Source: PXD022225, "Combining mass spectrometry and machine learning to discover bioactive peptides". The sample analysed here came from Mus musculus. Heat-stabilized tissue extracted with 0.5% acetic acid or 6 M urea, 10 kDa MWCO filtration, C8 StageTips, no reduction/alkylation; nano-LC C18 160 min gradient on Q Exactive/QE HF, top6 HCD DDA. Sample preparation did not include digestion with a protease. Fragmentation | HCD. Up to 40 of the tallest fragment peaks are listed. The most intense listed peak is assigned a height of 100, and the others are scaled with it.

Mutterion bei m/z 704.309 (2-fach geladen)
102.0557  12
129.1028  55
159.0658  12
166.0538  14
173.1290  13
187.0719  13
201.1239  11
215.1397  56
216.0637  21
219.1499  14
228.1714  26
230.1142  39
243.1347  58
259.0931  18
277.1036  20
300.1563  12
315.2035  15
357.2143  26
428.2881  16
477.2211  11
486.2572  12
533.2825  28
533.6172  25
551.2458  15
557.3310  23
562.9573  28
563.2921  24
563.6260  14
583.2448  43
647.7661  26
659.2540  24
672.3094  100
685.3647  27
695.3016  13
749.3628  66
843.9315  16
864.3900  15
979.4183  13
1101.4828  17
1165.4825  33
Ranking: {"LEGEDDPDRSM(ox)K": 0.99}
Elemental formula: C55H90N16O25S; Calculated monoisotopic mass: 1406.5984 Da; Bond coverage: 6 of 11; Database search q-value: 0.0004; From protein: Chromogranin-A (Chga, P26339); Precursor neutral mass: 1406.603 Da; Residues the ladder does not order: P7-K12
Peak annotations:
102.0557  12 immonium E
129.1028  55 y1-H2O
159.0658  12 none
166.0538  14 none
173.1290  13 none
187.0719  13 none
201.1239  11 none
215.1397  56 a2
216.0637  21 none
219.1499  14 none
228.1714  26 none
230.1142  39 none
243.1347  58 b2
259.0931  18 none
277.1036  20 none
300.1563  12 b3
315.2035  15 none
357.2143  26 none
428.2881  16 none
477.2211  11 none
486.2572  12 none
533.2825  28 none
533.6172  25 none
551.2458  15 y10-CH4SO++
557.3310  23 none
562.9573  28 none
563.2921  24 none
563.6260  14 none
583.2448  43 y10++
647.7661  26 y11++
659.2540  24 b6
672.3094  100 p-CH4SO++
685.3647  27 y6-CH4SO
695.3016  13 p-H2O++
749.3628  66 y6
843.9315  16 none
864.3900  15 y7
979.4183  13 y8
1101.4828  17 y10-CH4SO
1165.4825  33 y10